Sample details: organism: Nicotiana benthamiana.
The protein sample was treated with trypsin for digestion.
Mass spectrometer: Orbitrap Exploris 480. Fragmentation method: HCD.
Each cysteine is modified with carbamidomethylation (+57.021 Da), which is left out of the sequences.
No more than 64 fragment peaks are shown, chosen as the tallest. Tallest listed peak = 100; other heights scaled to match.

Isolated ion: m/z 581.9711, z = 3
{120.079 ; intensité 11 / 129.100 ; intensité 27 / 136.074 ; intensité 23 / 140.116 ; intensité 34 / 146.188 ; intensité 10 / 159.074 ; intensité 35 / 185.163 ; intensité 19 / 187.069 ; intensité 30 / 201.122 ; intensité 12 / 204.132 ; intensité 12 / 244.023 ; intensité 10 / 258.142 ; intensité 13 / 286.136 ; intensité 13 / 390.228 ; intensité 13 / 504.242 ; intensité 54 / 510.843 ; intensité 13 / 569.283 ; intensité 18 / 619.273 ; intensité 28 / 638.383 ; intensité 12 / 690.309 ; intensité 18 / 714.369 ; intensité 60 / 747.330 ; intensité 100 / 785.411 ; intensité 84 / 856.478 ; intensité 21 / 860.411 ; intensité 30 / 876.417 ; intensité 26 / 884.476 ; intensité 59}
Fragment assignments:
mz,ion
747.330,y8
785.411,b7
714.369,b6
884.476,b8
504.242,y5
159.074,int(DA-CO)
860.411,y9
187.069,int(DA)
619.273,y6
856.478,a8
690.309,y7
286.136,int(VDA)
Candidate: RTLEVDAVIGADGANSR
Estimated probability: 90%
Alternatives: n/a
Molecular formula: C71H122N24O27
Monoisotopic mass: 1742.8911 Da
Precursor error: +0.2 ppm
Matched intensity: 68%
Backbone bonds with an ion: 7 of 16
Neutral mass: 1742.891 Da